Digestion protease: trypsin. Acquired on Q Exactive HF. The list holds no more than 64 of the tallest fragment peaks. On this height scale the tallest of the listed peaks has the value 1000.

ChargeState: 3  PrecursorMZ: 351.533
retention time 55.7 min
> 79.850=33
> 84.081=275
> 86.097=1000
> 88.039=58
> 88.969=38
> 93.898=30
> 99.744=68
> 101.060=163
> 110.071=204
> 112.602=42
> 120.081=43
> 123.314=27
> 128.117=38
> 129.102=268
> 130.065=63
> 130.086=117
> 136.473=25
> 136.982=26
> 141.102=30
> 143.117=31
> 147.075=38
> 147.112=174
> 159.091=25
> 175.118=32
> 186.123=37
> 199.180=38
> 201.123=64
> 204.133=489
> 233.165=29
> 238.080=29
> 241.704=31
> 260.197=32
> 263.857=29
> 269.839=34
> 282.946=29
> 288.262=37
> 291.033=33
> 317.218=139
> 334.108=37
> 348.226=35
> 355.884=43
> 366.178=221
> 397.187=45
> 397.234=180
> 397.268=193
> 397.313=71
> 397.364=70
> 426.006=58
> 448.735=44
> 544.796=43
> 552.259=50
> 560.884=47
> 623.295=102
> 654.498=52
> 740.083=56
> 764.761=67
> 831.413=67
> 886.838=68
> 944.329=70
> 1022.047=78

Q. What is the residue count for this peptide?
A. It contains 9 residues.

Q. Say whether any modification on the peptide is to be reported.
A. No, none to report.

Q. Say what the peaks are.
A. 147.112 -> y1 +K; 204.133 -> y2 +G; 317.218 -> y3 +I; 366.178 -> b3 +DLH; 552.259 -> b4 +W; 623.295 -> b5 +A; 129.102 -> y1-H2O; 130.086 -> y1-NH3; 186.123 -> y2-H2O; 88.039 -> a1; 201.123 -> a2; 84.081 -> K-NH3 immonium; 86.097 -> L/I immonium; 110.071 -> H immonium; 159.091 -> W immonium

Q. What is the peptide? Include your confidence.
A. DLHWALIGK
How sure: near certain